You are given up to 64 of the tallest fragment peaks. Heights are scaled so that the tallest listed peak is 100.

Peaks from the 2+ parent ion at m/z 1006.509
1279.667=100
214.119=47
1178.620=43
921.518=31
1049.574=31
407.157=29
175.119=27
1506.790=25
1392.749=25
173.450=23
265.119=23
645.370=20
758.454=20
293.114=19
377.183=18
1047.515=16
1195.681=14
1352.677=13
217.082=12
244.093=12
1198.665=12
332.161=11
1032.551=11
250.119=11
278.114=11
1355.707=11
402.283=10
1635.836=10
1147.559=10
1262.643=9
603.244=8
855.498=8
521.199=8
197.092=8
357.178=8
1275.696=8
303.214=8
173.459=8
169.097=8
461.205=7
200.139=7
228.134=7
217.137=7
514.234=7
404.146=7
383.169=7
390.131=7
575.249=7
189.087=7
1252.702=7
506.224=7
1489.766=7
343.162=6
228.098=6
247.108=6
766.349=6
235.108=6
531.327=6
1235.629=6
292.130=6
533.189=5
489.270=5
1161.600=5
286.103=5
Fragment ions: 175.119 is y1, 303.214 is y2, 402.283 is y3, 531.327 is y4, 645.370 is y5, 758.454 is y6, 921.518 is y7, 1049.574 is y8, 1178.620 is y9, 1279.667 is y10, 1392.749 is y11, 1506.790 is y12, 1635.836 is y13, 214.119 is b2, 377.183 is b3, 506.224 is b4, 1032.551 is y8-NH3, 1161.600 is y9-NH3, 1262.643 is y10-NH3, 1489.766 is y12-NH3, 197.092 is b2-NH3, 603.244 is b5-NH3, 200.139 is int(NI-CO), 228.134 is int(NI), 244.093 is int(EN), 250.119 is int(NY-CO), 265.119 is int(YE-CO), 278.114 is int(NY), 292.130 is int(QY), 293.114 is int(YE), 343.162 is int(NEV), 357.178 is int(ENI), 407.157 is int(NYE), 521.199 is int(NYEN)
What it could be:
1. VNYENITEQYINEVKR (99%)
Calculated monoisotopic mass: 2011.0011 Da
Share of listed intensity explained: 70%
Bond coverage: 14 of 15
Protein match: AlgX/AlgJ SGNH hydrolase-like domain-containing protein (HMPREF0397_1937, D5RFF2)
Protein positions: 259-274
Taxon: Fusobacterium nucleatum
Observed mass: 2011.003 Da
Stretches of unproven order: V1-N2

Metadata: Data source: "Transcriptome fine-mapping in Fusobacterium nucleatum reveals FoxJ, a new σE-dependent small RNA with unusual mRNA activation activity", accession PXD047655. Taxonomy: Fusobacterium nucleatum subsp. nucleatum ATCC 23726. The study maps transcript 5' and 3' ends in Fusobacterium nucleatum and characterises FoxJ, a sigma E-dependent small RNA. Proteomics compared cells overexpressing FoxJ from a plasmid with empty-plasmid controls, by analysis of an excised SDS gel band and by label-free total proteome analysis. Cleavage enzyme: trypsin. Peptides were fragmented with HCD and the spectra were recorded on Orbitrap Fusion.